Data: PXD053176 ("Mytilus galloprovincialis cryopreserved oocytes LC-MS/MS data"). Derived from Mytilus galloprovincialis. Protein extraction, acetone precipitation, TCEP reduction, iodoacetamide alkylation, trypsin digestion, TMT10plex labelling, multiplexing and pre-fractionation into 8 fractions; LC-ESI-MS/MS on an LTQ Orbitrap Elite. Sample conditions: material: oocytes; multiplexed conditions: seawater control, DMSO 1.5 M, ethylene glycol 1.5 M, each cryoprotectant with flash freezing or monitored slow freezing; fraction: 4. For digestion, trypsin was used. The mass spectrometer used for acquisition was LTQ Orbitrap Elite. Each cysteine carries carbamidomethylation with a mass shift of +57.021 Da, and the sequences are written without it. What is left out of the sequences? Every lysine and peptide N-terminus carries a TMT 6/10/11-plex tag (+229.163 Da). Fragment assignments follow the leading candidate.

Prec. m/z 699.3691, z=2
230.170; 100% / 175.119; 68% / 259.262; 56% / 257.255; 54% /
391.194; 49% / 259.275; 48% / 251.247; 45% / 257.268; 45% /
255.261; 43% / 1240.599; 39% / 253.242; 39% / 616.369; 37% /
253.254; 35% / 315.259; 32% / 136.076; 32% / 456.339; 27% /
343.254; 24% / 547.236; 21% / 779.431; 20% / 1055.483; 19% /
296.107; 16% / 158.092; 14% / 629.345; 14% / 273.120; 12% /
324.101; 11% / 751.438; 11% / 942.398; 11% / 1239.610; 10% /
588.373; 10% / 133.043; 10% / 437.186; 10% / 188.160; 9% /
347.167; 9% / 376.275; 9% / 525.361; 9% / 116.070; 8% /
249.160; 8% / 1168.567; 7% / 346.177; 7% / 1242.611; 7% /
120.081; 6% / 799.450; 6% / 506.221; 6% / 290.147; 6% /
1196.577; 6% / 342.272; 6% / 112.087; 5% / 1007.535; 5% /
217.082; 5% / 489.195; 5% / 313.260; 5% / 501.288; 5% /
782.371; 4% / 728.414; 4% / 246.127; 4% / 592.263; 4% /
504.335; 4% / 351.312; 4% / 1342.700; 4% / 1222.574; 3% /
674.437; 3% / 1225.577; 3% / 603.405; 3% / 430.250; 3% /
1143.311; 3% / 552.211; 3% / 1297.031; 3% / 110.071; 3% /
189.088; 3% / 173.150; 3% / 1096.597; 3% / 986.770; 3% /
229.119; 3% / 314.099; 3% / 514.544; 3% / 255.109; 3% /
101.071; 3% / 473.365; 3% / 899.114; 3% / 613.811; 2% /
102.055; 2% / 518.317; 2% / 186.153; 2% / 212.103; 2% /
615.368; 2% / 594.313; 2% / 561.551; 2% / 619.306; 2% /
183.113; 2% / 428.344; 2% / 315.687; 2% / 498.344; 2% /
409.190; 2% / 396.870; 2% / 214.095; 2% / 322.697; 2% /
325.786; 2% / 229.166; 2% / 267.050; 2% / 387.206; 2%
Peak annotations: 175.119 -> y1 +R, 290.147 -> y2 +D, 391.194 -> y3 +T, 506.221 -> y4 +D, 619.306 -> y5 +I, 782.371 -> y6 +Y, 942.398 -> y7 +C, 1055.483 -> y8 +L, 343.254 -> b1 +I, 456.339 -> b2 +L, 616.369 -> b3 +C, 779.431 -> b4 +Y, 1007.535 -> b6 +ID, 158.092 -> y1-NH3, 273.120 -> y2-NH3, 489.195 -> y4-NH3, 315.259 -> a1, 428.344 -> a2, 588.373 -> a3, 751.438 -> a4, 437.186 -> internal LCY, 552.211 -> internal CYID, 112.087 -> Imm-R-NH3, 133.043 -> Imm-C(cam), 136.076 -> Imm-Y, 230.170 -> intact tag
Likeliest peptide: ILCYIDTDR
ID confidence: 0.99
Modifications: only the fixed ones | Theoretical neutral mass: 1396.7223 Da | Share of listed intensity explained: 43% | Backbone bonds with an ion: 8 of 8 | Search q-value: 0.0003 | Neutral mass: 1396.724 Da